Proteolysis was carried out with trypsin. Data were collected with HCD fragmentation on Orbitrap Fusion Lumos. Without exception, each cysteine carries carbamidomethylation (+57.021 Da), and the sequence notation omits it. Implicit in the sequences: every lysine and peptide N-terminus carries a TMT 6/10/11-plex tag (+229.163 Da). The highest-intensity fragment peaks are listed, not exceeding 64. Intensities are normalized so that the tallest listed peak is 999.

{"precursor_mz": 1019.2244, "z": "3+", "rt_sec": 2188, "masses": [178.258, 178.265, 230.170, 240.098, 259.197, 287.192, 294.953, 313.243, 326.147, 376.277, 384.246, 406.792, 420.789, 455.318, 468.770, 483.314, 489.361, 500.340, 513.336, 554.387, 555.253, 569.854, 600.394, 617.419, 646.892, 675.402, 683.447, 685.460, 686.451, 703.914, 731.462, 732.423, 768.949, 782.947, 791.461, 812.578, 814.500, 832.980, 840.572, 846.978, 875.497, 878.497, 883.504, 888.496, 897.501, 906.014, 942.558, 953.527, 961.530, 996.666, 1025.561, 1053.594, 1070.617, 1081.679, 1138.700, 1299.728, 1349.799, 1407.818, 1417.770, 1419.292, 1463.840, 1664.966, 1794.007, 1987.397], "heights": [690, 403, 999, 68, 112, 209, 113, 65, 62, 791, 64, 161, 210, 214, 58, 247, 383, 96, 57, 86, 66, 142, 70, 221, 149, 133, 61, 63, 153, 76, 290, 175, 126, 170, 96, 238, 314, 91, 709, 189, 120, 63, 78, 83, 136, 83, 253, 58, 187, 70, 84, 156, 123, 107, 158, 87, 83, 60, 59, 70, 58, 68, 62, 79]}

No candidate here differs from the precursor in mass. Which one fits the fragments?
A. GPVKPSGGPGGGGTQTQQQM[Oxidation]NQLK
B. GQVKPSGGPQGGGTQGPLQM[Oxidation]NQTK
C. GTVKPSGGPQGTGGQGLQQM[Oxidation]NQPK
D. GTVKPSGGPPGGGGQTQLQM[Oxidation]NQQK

The answer is A.

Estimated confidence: 99%
Assignments:
- y1+, 376.277
- y2+, 489.361
- y3+, 617.419
- y4+, 731.462
- y5+, 878.497
- b1+, 287.192
- b2+, 384.246
- b3+, 483.314
- b4+, 840.572
- b4++, 420.789
- b7+, 1081.679
- b8+, 1138.700
- b8++, 569.854
- b10++, 646.892
- b11+, 1349.799
- b11++, 675.402
- b12++, 703.914
- b13+, 1463.840
- b13++, 732.423
- b14++, 782.947
- b15++, 846.978
- b16+, 1794.007
- b16++, 897.501
- b17++, 961.530
- b18++, 1025.561
- y3-NH3+, 600.394
- y5-CH4SO+, 814.500
- y6-CH4SO+, 942.558
- y7-CH4SO+, 1070.617
- y9-CH4SO+, 1299.728
- b16-H2O++, 888.496
- a1+, 259.197
- a3+, 455.318
- a4+, 812.578
- int. PGGGG, 326.147
- int. PVK, 554.387
- whole tag, 230.170